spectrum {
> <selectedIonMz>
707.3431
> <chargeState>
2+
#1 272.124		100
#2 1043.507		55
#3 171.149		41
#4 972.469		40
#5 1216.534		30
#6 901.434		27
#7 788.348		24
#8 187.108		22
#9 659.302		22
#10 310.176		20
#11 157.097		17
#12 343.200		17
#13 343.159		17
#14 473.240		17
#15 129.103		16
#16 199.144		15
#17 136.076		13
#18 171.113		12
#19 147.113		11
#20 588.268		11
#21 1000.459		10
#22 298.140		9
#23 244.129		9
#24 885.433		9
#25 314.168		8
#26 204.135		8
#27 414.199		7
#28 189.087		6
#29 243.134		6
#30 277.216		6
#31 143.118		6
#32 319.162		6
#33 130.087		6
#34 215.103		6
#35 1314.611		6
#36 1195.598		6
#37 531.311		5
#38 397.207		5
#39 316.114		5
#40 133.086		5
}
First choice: VGDVAALEADYYK
Chance of being right: 0.90
Modifications: none; Elemental formula: C64H96N14O22; Calculated mass: 1412.6824 Da; Precursor mass error: -7.6 ppm; Bonds covered: 12 of 12; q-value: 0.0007; Source protein: Alpha-soluble NSF attachment protein (BJF96_g7936, A0A2J8BVI0); Observed mass: 1412.672 Da
Explained peaks: {"a2": 129.103, "y1-NH3": 130.087, "immonium Y": 136.076, "int VA-CO": 143.118, "y1": 147.113, "b2": 157.097, "int VA": 171.113, "int DV-CO": 187.108, "int DV": 215.103, "int LE": 243.134, "a3": 244.129, "b3": 272.124, "y2": 310.176, "int EAD": 316.114, "int GDVA": 343.159, "y3": 473.240, "y4": 588.268, "y5": 659.302, "y6": 788.348, "y7": 901.434, "y8": 972.469, "y9": 1043.507, "y12": 1314.611}

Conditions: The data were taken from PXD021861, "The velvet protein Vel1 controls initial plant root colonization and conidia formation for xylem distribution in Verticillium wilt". Sample source (organism): Verticillium dahliae JR2. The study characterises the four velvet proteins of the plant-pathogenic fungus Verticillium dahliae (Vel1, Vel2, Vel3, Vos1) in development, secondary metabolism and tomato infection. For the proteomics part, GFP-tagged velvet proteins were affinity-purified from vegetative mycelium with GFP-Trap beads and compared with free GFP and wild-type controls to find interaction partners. Experimental condition: strain: JR2; material: mycelium; medium: potato dextrose medium; time: 72 h growth; extract: GFP-Trap affinity pull-down. The digesting enzyme was trypsin. MS used: Q Exactive HF. These are deconvoluted peaks, so an ion of higher charge, the precursor included, can appear at its 1+ m/z.